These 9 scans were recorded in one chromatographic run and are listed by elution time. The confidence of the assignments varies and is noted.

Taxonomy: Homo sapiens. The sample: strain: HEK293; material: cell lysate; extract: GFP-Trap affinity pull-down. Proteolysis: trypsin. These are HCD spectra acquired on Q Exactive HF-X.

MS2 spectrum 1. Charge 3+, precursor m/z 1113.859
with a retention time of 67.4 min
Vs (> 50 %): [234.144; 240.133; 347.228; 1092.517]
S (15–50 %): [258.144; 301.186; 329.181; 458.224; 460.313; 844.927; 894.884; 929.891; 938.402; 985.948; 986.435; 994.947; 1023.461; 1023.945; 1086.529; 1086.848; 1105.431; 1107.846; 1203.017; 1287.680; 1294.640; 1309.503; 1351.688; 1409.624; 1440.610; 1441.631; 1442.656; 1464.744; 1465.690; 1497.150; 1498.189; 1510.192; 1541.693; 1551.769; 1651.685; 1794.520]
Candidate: KESE[Dehydrated]SCDCLQGFQLTHSLGGGTGSGM[Oxidation]GTLLISK
Reliability: very low
Not ruled out: KESESCD[Dehydrated]CLQGFQLTHSLGGGTGSGM[Oxidation]GTLLISK [very low]; KESES[Dehydrated]CDCLQGFQLTHSLGGGTGSGM[Oxidation]GTLLISK [very low]; KES[Dehydrated]ESCDCLQGFQLTHSLGGGTGSGM[Oxidation]GTLLISK [very low]
These differ only in where the modification sits.
Peak assignments (first sequence): y_2 234.144, b_2-18 240.133, b_2 258.144, y_3 347.228, y_4 460.313, y_18^2+ 844.927, b_16^2+ 894.884, b_17-17^2+ 929.891, b_17^2+ 938.402, b_18-18^2+ 985.948, b_18-17^2+ 986.435, b_18^2+ 994.947, b_19^2+ 1023.461, p-64^3+ 1092.517, b_10 1105.431, p-18^3+ 1107.846, b_24^2+ 1203.017, y_15-64 1287.680, y_14 1294.640, b_12 1309.503, y_15 1351.688, b_29^2+ 1440.610, y_29^2+ 1442.656, y_16 1464.744, b_30^2+ 1497.150, y_30^2+ 1498.189, y_31^2+ 1541.693, y_17 1551.769, b_15 1651.685

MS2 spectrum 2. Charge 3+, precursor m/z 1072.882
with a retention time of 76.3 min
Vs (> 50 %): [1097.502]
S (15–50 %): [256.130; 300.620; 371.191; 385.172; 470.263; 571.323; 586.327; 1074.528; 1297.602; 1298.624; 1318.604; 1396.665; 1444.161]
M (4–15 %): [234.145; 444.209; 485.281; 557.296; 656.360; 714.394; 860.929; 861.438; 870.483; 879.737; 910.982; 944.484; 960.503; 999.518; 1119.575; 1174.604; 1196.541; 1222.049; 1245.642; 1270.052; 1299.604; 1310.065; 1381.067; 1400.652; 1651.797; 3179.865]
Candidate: MKEIAEAYLGKTVTN[Deamidated]AVVTVPAYFNDSQR
Reliability: low
Peak assignments: b_16^2+ 861.438, b_17^2+ 910.982, b_18^2+ 960.503, y_9 1097.502, y_10 1196.541, y_11 1297.602, y_12 1396.665

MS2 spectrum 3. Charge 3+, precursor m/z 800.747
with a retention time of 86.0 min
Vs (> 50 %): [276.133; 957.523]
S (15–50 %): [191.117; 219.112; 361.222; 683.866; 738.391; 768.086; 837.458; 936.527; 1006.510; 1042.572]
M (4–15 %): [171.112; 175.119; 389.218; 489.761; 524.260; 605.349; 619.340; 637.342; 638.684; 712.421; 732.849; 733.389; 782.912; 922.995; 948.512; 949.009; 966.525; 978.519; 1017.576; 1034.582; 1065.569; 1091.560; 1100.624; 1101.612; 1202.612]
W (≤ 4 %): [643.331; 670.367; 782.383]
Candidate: AFGIPIRVYT[Phospho]HEVVTLWYR
Reliability: very high
Monoisotopic mass: 2399.2191 Da
Peak assignments: int GI 171.112, y_1 175.119, a_2 191.117, b_2 219.112, b_3 276.133, a_4 361.222, b_4 389.218, y_3 524.260, b_11-98^2+ 619.340, y_4 637.342, y_10-98^2+ 643.331, b_12-98^2+ 683.866, b_12^2+ 732.849, y_5 738.391, p-98^3+ 768.086, b_13^2+ 782.383, y_6 837.458, y_7 936.527, y_15-98^2+ 957.523, y_15^2+ 1006.510, b_9 1017.576, y_17-98^2+ 1042.572, y_8 1065.569, y_17^2+ 1091.560, b_10-98 1100.624

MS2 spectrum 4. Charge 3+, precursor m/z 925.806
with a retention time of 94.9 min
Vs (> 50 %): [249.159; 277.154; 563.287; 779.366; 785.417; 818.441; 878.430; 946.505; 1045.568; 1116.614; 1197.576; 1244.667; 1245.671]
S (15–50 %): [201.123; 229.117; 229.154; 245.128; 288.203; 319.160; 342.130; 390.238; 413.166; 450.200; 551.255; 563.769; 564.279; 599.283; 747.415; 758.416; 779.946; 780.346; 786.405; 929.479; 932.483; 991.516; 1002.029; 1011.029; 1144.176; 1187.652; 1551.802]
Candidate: DLNKSINPDEAVAYGAAVQAAILMGDK at M+1
Reliability: very high
Monoisotopic mass: 2773.3956 Da
Peak assignments: a_2 201.123, b_2 229.117, y_3 319.160, int PDE 342.130, int PDEA 413.166, y_4 450.200, y_5 563.287, b_10^2+ 563.769, b_11^2+ 599.283, y_7 747.415, b_7 785.417, y_8 818.441, y_9-17 929.479, y_9 946.505, y_10 1045.568, y_11 1116.614, y_12 1187.652, b_11 1197.576, y_13 1244.667, y_13 isotope 1245.671

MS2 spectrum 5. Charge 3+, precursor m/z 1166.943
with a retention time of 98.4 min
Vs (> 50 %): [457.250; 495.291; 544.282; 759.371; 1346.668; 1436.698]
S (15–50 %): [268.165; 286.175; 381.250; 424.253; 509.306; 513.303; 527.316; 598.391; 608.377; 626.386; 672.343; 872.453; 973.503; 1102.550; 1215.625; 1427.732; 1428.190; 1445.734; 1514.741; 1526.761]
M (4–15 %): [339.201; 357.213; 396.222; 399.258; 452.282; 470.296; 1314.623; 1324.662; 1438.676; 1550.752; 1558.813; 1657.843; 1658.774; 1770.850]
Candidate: AITIAGVP[Oxidation]QSVTECVKQ[Ammonia-loss]ICLVMLETLSQSPQGR
Reliability: very low
Peak assignments: b_3-18 268.165, b_3 286.175, int VKQ[Ammonia-loss] 339.201, b_4-18 381.250, b_4 399.258, b_5-18 452.282, y_4 457.250, b_5 470.296, b_6-18 509.306, b_6 527.316, y_5 544.282, a_7 598.391, b_7-18 608.377, b_7 626.386, y_6 672.343, y_7 759.371, y_8 872.453, y_9 973.503, y_10 1102.550, y_11 1215.625, y_12 1346.668, y_13-18 1427.732, y_26-18^2+ 1428.190, y_13 1445.734, y_14 1558.813, y_31^2+ 1657.843

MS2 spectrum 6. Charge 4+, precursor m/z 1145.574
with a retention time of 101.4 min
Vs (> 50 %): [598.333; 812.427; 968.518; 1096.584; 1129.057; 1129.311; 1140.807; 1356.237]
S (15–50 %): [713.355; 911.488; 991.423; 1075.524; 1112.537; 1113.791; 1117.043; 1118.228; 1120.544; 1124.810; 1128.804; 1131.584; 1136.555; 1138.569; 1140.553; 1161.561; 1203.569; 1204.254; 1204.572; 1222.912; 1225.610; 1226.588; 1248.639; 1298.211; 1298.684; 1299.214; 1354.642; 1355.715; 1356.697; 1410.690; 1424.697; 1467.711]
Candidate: ISM[Oxidation]FCHVEPEQVICVHDVSSIYRVPLLLEEQGVVDYFLR at M+1
Reliability: moderate
Not ruled out: ISM[Oxidation]FCHVEPEQ[Deamidated]VICVHDVSSIYRVPLLLEEQGVVDYFLR [very low]
Either deamidation, or the instrument picked a heavier isotope.
Peak assignments (first sequence): y_4 598.333, y_5 713.355, y_6 812.427, y_7 911.488, y_8 968.518, b_28^3+ 1075.524, y_9 1096.584, y_38^4+ 1117.043, p-18^4+ 1140.807, b_30^3+ 1161.561, b_31^3+ 1204.254, y_10 1225.610, y_22^2+ 1298.211, y_11 1354.642, y_23^2+ 1355.715, y_12 1467.711

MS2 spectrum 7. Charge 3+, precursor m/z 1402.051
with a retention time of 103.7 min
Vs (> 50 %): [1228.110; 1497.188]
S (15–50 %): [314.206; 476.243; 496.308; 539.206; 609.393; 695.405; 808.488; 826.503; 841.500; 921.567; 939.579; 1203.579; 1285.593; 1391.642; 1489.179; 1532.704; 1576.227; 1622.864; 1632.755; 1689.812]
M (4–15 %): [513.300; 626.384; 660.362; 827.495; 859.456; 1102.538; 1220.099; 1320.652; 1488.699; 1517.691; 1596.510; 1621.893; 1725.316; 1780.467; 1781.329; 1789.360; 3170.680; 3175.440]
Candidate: none found

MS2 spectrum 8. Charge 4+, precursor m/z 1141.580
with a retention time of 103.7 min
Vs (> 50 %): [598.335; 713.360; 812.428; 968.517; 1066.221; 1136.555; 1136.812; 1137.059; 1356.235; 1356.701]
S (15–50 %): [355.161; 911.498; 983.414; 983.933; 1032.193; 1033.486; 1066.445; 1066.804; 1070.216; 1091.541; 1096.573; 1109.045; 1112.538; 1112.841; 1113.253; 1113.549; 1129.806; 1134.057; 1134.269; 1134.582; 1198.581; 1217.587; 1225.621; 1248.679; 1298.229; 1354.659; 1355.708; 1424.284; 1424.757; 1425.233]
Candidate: ISMFCHVEPEQVICVHDVSSIYRVPLLLEEQGVVDYFLR at M+1
Reliability: high
Monoisotopic mass: 4561.2848 Da
Peak assignments: int PEQ 355.161, y_4 598.335, y_5 713.360, y_6 812.428, y_7 911.498, y_8 968.517, b_28^3+ 1070.216, y_9 1096.573, p-18^4+ 1136.812, p-17^4+ 1137.059, y_10 1225.621, y_21^2+ 1248.679, y_22^2+ 1298.229, y_11 1354.659, y_23^2+ 1355.708

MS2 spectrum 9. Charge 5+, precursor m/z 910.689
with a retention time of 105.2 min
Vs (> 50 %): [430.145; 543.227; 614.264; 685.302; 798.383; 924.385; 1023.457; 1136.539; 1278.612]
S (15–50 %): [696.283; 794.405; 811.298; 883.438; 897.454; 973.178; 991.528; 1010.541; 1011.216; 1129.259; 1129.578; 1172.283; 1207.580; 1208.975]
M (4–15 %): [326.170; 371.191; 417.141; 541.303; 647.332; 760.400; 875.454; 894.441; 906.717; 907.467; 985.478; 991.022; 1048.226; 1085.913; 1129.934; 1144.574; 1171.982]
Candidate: YILEQFLQQELLINITEHELVPEHVVMTKEEVTELLAR at M+2
Reliability: low
Peak assignments: b_5 647.332, b_6 794.405, y_17^2+ 991.022, y_17^2+ isotope 991.528, b_25^3+ 1010.541, y_27^3+ 1048.226, y_28^3+ 1085.913